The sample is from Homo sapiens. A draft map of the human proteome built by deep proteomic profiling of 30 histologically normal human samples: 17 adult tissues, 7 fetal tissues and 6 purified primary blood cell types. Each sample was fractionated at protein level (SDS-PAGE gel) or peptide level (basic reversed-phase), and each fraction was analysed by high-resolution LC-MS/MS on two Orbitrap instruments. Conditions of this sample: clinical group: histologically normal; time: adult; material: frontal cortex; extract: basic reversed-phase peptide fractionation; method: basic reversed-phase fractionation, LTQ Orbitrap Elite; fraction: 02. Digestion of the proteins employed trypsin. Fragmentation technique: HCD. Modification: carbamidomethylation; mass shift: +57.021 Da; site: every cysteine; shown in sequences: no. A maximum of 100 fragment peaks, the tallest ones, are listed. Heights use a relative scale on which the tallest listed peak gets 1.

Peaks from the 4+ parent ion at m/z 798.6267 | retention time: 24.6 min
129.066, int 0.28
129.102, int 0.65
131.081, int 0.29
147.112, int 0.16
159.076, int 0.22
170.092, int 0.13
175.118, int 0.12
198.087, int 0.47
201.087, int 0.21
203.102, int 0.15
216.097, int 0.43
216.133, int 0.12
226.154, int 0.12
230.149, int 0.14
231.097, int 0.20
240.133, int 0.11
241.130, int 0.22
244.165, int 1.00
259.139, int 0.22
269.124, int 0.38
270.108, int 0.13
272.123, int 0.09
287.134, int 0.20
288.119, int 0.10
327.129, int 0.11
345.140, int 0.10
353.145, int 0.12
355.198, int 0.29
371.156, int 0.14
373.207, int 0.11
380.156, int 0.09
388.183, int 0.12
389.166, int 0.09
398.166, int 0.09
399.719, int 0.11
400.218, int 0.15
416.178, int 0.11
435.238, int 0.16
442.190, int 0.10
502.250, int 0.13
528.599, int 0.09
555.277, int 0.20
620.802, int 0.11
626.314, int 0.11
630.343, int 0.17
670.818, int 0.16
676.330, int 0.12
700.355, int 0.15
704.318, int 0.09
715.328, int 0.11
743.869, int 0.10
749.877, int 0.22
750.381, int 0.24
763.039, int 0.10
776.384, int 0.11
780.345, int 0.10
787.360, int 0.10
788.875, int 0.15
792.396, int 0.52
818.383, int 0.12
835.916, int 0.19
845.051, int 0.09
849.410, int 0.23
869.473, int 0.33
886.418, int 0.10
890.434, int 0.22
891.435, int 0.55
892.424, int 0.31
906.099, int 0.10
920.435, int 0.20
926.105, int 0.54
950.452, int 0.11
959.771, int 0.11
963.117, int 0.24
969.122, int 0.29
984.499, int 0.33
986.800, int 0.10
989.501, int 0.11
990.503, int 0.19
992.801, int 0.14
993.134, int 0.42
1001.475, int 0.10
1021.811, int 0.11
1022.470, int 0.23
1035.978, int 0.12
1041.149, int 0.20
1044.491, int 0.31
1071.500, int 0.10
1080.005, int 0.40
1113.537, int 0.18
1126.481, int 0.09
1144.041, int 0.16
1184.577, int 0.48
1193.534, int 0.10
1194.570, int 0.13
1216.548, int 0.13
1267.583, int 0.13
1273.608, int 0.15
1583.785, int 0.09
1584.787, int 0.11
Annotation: 129.07 b2, 129.10 y1-H2O, 131.08 SA-CO internal, 147.11 y1, 159.08 SA internal, 198.09 b3-H2O, 201.09 AE internal, 203.10 ET-CO internal, 216.10 b3, 216.13 SK internal, 226.15 y2-H2O, 230.15 TK internal, 231.10 ET internal, 240.13 APA internal, 244.17 y2, 259.14 a4, 269.12 b4-H2O, 270.11 SAE-H2O internal, 272.12 SPS internal, 287.13 b4, 288.12 SAE internal, 345.14 GSAE internal, 355.20 y3-H2O, 373.21 y3, 388.18 a5, 389.17 SAET internal, 398.17 b5-H2O, 399.72 y7++, 400.22 PSSK internal, 416.18 b5, 435.24 y8++, 502.25 y4, 528.60 y15+++, 555.28 PAKEE internal, 630.34 y5, 700.36 y13++, 704.32 b15++, 743.87 y14++, 763.04 y22+++, 792.40 y15++, 835.92 y16++, 849.41 y25+++, 869.47 y8, 892.42 y26+++, 926.11 y27+++, 950.45 y18++, 969.12 y28+++, 984.50 y9, 992.80 y29+++, 993.13 y29+++ 13C, 1021.81 y30+++, 1035.98 y20-NH3++, 1044.49 y20++, 1071.50 y21-NH3++, 1080.01 y21++, 1113.54 y10, 1144.04 y22++, 1184.58 y11, 1194.57 y23++, 1273.61 y25++, 1583.79 y15, 1584.79 y15 13C
Peptide: AGSAETESATKASTDNSPSSKAEDAPAKEEPK (0.99)
Modified residues: none
Molecular formula: C129H211N37O57
Explained intensity: 71%
Bond coverage: 26 of 31
Protein match: Neuromodulin (GAP43, P17677)
Species: Homo sapiens
Order not shown by the fragments: A1-G2, S8-A9, S13-T14, S20-K21, P26-A27